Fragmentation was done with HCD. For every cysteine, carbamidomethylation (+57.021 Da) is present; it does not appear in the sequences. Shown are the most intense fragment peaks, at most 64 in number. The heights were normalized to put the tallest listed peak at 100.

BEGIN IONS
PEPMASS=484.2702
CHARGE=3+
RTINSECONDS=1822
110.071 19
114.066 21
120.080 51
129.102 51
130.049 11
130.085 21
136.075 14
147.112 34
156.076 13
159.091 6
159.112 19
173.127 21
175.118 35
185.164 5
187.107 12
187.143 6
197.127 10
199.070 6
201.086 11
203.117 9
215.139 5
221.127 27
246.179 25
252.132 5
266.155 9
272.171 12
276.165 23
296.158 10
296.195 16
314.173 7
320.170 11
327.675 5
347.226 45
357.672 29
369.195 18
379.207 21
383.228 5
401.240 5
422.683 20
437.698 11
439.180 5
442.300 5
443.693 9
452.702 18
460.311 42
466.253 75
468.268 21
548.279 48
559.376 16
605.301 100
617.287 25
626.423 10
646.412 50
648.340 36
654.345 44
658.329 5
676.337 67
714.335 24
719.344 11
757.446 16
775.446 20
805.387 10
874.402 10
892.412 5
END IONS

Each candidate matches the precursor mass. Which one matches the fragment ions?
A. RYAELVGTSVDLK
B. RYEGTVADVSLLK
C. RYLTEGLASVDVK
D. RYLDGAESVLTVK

D

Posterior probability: 99%
Ions assigned: 147.11 is y(1) +K, 246.18 is y(2) +V, 347.23 is y(3) +T, 460.31 is y(4) +L, 559.38 is y(5) +V, 646.41 is y(6) +S, 775.45 is y(7) +E, 320.17 is b(2) +RY, 548.28 is b(4) +LD, 605.30 is b(5) +G, 676.34 is b(6) +A, 805.39 is b(7) +E, 892.41 is b(8) +S, 129.10 is y(1)-H2O, 130.09 is y(1)-NH3, 442.30 is y(4)-H2O, 757.45 is y(7)-H2O, 658.33 is b(6)-H2O, 874.40 is b(8)-H2O, 437.70 is b(8)-H2O 2+, 648.34 is a(6), 159.11 is int SV-CO, 187.11 is int SV, 187.14 is int LT-CO, 197.13 is int LT-H2O, 201.09 is int AE, 215.14 is int LT, 401.24 is int SVLT, 136.08 is immonium Y